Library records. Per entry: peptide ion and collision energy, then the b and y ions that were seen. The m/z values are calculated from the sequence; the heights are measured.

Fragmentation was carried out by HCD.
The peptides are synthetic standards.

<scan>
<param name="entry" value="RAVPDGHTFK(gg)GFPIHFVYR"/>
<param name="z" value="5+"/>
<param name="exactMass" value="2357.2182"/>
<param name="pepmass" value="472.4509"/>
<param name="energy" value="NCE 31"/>
<mz>175.119 228.146 245.130 311.176 327.214 338.182 361.193 367.191 408.548 417.714 437.251 466.261 491.249 539.294 539.795 568.306 584.319 588.311 596.315 607.318 612.318 645.660 678.011 689.375 721.378 762.909 813.433 834.462 931.515 1135.605</mz>
<height>150 860 40 50 920 180 790 130 50 310 300 1000 140 380 90 230 900 110 210 80 100 130 160 100 830 80 60 160 400 80</height>
<ion>"y1+" "b2+" "b7+++" "y7+++" "b3+" "y2+" "y5++" "b7++" "b10+++" "b8++" "y3+" "y7++" "b9++" "b5+" "y8++" "y9++" "y4+" "y13+++" "b6+" "y14+++" "b10++" "y15+++" "y16+++" "y10++" "y5+" "y11++" "y12++" "y6+" "y7+" "y9+"</ion>
</scan>

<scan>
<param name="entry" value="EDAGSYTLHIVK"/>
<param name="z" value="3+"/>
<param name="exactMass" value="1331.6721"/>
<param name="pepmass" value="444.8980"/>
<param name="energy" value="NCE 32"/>
<mz>147.113 245.077 246.181 248.666 305.208 355.732 359.265 437.263 480.779 496.324 509.290 544.809 609.408 710.456 873.519 960.551 1017.573</mz>
<height>670 190 400 90 50 210 320 410 210 620 310 50 520 1000 230 50 70</height>
<ion>"y1+" "b2+" "y2+" "y4++" "y5++" "y6++" "y3+" "y7++" "y8++" "y4+" "y9++" "y10++" "y5+" "y6+" "y7+" "y8+" "y9+"</ion>
</scan>

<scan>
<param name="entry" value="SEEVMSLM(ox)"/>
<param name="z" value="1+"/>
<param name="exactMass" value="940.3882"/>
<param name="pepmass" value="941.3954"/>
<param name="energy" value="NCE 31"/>
<mz>166.053 217.082 279.137 346.124 366.169 445.193 497.210</mz>
<height>1000 370 380 980 230 370 220</height>
<ion>"y1+" "b2+" "y2+" "b3+" "y3+" "b4+" "y4+"</ion>
</scan>

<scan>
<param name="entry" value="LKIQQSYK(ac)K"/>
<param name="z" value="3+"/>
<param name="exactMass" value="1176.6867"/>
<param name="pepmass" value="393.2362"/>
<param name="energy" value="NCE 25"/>
<mz>147.113 240.644 242.186 284.160 306.197 317.218 348.190 349.713 355.270 412.219 468.761 480.282 483.329 532.809 567.314 611.388 695.372 698.420 823.431 936.515</mz>
<height>70 30 110 40 30 240 20 10 40 20 50 350 90 1000 500 20 120 10 60 40</height>
<ion>"y1+" "y3++" "b2+" "y4++" "b5++" "y2+" "y5++" "b6++" "b3+" "y6++" "y7++" "y3+" "b4+" "y8++" "y4+" "b5+" "y5+" "b6+" "y6+" "y7+"</ion>
</scan>